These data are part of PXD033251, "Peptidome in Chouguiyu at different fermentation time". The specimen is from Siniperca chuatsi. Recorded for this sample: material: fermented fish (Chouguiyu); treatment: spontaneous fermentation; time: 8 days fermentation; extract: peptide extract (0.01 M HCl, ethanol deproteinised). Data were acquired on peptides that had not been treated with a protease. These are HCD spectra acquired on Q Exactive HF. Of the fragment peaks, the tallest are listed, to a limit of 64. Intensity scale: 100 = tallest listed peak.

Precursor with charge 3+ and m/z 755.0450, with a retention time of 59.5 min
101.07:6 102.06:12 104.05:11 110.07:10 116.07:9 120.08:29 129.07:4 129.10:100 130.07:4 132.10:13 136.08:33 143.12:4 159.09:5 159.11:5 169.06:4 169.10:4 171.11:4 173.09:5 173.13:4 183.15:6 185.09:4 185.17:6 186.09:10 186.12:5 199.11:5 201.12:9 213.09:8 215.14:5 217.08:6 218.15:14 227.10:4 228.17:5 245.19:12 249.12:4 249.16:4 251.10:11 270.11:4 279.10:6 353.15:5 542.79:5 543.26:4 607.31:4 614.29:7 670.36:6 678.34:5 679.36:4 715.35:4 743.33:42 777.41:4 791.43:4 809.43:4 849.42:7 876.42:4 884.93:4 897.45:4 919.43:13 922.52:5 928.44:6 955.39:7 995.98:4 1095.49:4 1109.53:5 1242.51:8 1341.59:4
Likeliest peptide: REEQAEPDGTEVADKISYLL [high, 99%]
Modified residues: none
Chemical formula: C97H155N25O37
Explained intensity: 33%
Bonds covered: 10 of 19
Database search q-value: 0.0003
Observed mass: 2262.113 Da
Order not fixed by the main ion series: R1-Q4, P7-D8, G9-E11, A13-I16
Assigned peaks: 743.33: b6; 136.08: Y immonium; 132.10: y1; 919.43: b17-18^2; 245.19: y2; 102.06: E immonium; 1242.51: b11; 955.39: b8; 614.29: b5; 928.44: b17^2; 101.07: Q immonium; 922.52: y8; 1341.59: b12; 876.42: b16-17^2; 270.11: internal PDG; 543.26: b4; 884.93: b16^2